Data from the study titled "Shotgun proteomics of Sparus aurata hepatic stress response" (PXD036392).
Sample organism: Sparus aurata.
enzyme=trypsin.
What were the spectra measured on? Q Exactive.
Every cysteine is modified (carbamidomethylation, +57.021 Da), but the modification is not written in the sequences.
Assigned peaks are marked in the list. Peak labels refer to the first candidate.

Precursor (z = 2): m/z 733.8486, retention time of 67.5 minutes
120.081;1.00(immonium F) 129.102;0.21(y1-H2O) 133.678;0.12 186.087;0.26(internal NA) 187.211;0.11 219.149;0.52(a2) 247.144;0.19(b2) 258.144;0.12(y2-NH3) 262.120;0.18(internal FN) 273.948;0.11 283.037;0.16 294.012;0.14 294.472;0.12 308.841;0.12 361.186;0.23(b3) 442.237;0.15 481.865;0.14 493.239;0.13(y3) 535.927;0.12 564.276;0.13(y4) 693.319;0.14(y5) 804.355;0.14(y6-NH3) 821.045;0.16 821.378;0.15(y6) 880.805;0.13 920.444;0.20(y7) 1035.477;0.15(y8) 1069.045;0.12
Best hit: VFNADVQEAW[Dioxidation]QK, very likely, 90%
Modifications: dioxidation on W10
Calculated mass: 1465.6838 Da
Error: -0.8 ppm
From protein: Ba1 globin, like (HBE1, A0A671UM87)
Position in protein: 123-134
Organism: Sparus aurata
Measured neutral mass: 1465.683 Da